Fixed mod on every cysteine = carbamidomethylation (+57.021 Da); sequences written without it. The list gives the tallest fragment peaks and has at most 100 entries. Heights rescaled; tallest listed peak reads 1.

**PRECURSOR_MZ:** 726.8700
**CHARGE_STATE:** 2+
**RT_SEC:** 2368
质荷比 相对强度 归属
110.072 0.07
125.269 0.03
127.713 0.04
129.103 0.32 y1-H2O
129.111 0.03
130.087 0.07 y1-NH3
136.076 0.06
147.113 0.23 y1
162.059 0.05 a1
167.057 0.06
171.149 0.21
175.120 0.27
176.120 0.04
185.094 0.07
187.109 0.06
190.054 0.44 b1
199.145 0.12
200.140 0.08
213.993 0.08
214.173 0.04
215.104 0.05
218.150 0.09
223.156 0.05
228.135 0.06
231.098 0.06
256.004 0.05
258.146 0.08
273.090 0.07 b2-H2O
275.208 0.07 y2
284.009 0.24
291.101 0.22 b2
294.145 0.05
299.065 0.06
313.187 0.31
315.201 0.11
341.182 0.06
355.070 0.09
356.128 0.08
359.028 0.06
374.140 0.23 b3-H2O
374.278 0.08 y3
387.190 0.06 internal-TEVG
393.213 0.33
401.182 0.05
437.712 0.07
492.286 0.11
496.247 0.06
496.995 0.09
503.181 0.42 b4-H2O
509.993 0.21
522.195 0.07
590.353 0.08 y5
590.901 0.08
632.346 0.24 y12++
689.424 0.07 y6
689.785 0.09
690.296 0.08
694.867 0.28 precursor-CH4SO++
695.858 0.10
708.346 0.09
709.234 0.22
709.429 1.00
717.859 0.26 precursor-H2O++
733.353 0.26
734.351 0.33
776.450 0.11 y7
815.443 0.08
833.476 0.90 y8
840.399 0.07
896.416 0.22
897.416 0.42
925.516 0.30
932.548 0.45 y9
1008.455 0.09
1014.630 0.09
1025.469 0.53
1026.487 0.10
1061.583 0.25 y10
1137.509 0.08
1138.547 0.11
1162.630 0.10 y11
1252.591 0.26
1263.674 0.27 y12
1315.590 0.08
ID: [+42.0106]-M[+15.9949]TTEVGSVSEVKK
ID confidence: 0.99
Competing matches: none
PTMs: acetylation on the N-terminus and oxidation on M1; Chemical formula: C60H105N15O24S; Calculated mass: 1451.7178 Da; Error: +5.3 ppm; Intensity explained: 38%; Backbone bonds with an ion: 11 of 12; From protein: Band 4.1-like protein 2 (EPB41L2, O43491); Position in protein: 1-13; Observed mass: 1451.725 Da

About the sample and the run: The specimen is from Homo sapiens. Protease used: trypsin. For these spectra the fragmentation method was HCD.